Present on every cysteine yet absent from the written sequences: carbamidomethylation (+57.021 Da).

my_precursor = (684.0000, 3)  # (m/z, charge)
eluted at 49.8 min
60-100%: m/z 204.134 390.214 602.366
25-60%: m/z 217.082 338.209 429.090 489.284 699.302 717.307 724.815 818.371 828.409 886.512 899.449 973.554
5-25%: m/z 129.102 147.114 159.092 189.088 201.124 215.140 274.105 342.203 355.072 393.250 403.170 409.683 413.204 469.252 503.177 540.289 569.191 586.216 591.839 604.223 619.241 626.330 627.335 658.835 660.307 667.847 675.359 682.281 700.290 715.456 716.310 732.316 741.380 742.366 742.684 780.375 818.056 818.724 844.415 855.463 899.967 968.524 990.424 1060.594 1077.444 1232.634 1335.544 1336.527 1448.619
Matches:
#1 SENGDTITGDSSGNILVWGK - high, 90%
Modifications: none
Formula: C86H136N24O34
Precursor mass error: +6.4 ppm
Backbone bonds with an ion: 14 of 19
Taxon: Homo sapiens
Residues whose order the peaks leave open: S1-E2, N3-D5, G9-D10, G13-N14
What each peak is: 129.102: y(1)-H2O; 147.114: y(1); 159.092: imm. W; 189.088: a(2); 204.134: y(2); 215.140: int(TI); 217.082: b(2); 274.105: int(GDT); 390.214: y(3); 489.284: y(4); 503.177: b(5); 586.216: b(6)-H2O; 602.366: y(5); 604.223: b(6); 658.835: y(13)-NH3^2; 699.302: b(7)-H2O; 700.290: b(7)-NH3; 715.456: y(6); 717.307: b(7); 886.512: y(8); 973.554: y(9); 1060.594: y(10); 1077.444: b(11); 1232.634: y(12); 1335.544: b(14); 1448.619: b(15)

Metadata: Sample organism: Homo sapiens. Fragmentation technique: HCD.